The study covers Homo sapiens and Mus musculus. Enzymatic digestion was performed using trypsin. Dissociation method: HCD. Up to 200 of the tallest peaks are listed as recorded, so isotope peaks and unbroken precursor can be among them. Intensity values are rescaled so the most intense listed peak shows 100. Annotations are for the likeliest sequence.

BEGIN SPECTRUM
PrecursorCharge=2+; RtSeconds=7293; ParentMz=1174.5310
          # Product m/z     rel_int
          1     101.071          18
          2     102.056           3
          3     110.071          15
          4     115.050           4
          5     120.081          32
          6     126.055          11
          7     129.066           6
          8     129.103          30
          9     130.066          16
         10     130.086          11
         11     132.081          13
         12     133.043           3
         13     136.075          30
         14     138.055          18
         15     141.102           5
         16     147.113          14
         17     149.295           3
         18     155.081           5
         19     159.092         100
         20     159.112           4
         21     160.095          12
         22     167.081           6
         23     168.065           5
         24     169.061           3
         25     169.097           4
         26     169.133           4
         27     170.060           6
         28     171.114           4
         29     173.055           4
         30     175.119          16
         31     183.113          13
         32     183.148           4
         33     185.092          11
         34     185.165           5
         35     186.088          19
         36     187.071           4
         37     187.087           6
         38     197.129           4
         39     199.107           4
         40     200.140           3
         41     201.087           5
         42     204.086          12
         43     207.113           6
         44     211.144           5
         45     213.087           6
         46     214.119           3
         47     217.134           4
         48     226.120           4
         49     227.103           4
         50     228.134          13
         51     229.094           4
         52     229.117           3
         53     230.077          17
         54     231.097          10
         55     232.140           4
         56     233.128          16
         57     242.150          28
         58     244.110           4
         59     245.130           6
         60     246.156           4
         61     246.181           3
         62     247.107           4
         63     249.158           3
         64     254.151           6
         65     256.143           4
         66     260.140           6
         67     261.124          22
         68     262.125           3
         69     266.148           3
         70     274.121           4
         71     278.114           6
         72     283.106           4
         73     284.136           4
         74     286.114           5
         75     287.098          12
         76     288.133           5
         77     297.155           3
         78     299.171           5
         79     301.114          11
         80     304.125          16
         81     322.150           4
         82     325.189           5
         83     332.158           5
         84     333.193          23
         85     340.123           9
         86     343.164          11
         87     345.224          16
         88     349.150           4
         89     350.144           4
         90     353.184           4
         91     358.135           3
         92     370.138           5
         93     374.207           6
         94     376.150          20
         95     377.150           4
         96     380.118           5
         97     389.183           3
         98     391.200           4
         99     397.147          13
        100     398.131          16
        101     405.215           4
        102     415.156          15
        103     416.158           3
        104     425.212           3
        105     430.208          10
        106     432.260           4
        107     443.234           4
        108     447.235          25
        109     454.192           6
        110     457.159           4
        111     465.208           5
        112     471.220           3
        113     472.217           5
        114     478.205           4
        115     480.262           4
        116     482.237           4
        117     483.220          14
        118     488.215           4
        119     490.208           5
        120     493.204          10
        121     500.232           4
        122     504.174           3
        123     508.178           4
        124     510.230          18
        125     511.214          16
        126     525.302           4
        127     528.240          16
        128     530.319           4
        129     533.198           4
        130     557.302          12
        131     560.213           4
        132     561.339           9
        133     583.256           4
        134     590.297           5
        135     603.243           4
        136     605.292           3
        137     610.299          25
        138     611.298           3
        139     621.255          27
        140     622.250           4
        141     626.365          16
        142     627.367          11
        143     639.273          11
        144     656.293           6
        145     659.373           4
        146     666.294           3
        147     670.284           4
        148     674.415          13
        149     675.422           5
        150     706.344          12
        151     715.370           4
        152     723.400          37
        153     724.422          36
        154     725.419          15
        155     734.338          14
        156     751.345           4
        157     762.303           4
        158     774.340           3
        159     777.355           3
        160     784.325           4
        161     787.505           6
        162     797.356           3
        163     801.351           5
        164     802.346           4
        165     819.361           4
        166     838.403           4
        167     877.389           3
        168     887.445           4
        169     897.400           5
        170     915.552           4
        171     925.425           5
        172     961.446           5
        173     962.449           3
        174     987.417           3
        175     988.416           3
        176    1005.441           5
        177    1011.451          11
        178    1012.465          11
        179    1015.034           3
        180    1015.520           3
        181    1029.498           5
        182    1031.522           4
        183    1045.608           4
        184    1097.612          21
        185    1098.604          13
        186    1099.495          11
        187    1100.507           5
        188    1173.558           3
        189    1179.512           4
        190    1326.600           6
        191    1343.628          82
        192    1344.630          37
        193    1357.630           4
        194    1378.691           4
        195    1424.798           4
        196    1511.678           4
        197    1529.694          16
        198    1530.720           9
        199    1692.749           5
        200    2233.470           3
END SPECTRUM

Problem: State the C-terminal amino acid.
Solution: K = lysine.

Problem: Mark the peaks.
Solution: 159.09 W immonium, 1343.63 y11, 1344.63 y11 isotope, 120.08 F immonium, 136.08 Y immonium, 129.10 y1-H2O, 242.15 QL internal, 447.24 y3, 610.30 y4, 333.19 y2, 186.09 GQ internal, 510.23 b6-H2O, 101.07 Q immonium, 230.08 b3, 398.13 b5-NH3, 528.24 b6, 1529.69 y12, 511.21 b6-NH3, 415.16 b5, 147.11 y1, 397.15 b5-H2O, 706.34 y5-NH3, 160.10 W immonium isotope, 287.10 b4, 301.11 DGQ internal, 130.09 y1-NH3, 1099.50 y9, 639.27 b7-NH3, 430.21 y3-NH3, 656.29 b7, 1326.60 y11-NH3, 245.13 PF internal, 278.11 YN internal, 925.43 y7, 1692.75 y13, 1100.51 y9 isotope, 332.16 PFS internal, 1005.44 b9, 801.35 b8-H2O, 299.17 GQL internal, 256.14 WP-CO internal, 405.22 LQY internal, 819.36 b8, 217.13 PF-CO internal, 1511.68 y12-H2O, 173.06 GD internal, 838.40 y6, 115.05 b2, 478.21 QYW internal, 284.14 WP internal, 358.14 GDGQ internal, 611.30 y4 isotope, 987.42 b9-H2O, 988.42 b9-H2O isotope, 229.12 DL internal, 416.16 b5 isotope

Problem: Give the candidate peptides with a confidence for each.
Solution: {"GGDGQLQYWPFSSSDLYNWK": "confident, 99%"}

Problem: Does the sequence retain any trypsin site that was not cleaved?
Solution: None.

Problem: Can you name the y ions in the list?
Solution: y1, y2, y3, y4, y6, y7, y9, y11, y12 and y13.

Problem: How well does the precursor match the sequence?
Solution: The error is -3.0 ppm, given a calculated m/z of 1174.5346.